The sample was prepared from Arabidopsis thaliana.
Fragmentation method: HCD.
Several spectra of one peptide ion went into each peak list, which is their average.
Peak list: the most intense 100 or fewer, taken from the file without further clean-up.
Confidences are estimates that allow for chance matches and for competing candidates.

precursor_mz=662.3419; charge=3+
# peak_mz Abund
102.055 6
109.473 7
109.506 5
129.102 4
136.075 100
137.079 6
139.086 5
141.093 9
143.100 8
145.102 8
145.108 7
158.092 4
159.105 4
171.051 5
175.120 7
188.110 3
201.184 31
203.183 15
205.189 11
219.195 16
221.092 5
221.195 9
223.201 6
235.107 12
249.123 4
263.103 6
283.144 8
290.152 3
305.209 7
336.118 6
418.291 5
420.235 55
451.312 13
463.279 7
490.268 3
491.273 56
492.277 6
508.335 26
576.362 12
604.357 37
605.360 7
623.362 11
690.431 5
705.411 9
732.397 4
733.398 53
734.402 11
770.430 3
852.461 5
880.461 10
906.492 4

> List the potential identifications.
#1 [iTRAQ8plex]-DAIEFYGDFDGK[iTRAQ8plex], secure, 99%

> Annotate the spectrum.
ion	m/z
immonium E	102.055
immonium Y	136.075
immonium Y M+1	137.079
YG internal	221.092
DF-28 internal	235.107
DF internal	263.103
tag ion	305.209
YGD internal	336.118
b1	420.235
y1	451.312
a2	463.279
b2	491.273
b2 M+1	492.277
y2	508.335
a3	576.362
b3	604.357
y3-18	605.360
y3	623.362
a4	705.411
b4	733.398
b4 M+1	734.402
y4	770.430
a5	852.461
b5	880.461

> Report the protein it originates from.
Peroxiredoxin-2F, mitochondrial (PRXIIF, Q9M7T0), residues 134 to 145.

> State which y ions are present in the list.
y1, y2, y3 and y4.